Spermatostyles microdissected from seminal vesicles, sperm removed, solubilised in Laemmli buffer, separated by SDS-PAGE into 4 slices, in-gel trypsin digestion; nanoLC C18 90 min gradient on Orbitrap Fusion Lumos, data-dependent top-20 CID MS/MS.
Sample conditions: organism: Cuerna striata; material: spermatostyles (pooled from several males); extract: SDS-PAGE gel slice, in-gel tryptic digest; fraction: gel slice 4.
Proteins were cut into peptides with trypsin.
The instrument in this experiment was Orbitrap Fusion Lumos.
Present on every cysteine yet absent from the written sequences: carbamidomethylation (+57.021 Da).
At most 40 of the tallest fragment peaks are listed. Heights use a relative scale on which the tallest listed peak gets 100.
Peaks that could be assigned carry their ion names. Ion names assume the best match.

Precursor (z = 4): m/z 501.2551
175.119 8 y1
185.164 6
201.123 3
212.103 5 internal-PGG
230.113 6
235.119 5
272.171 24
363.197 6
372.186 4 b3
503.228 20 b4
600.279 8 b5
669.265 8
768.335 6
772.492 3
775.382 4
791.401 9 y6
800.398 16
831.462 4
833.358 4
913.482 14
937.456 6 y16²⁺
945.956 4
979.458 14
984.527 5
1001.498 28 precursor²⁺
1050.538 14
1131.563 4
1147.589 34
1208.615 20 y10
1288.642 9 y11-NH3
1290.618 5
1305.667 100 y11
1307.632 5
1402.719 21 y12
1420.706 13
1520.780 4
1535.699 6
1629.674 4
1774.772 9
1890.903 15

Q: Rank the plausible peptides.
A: KQDMPPPGGFRPINYER
Match probability: 0.99

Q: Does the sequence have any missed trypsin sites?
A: Yes, 1: after K1.

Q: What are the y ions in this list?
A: y1, y6, y10, y11, y12 and y16.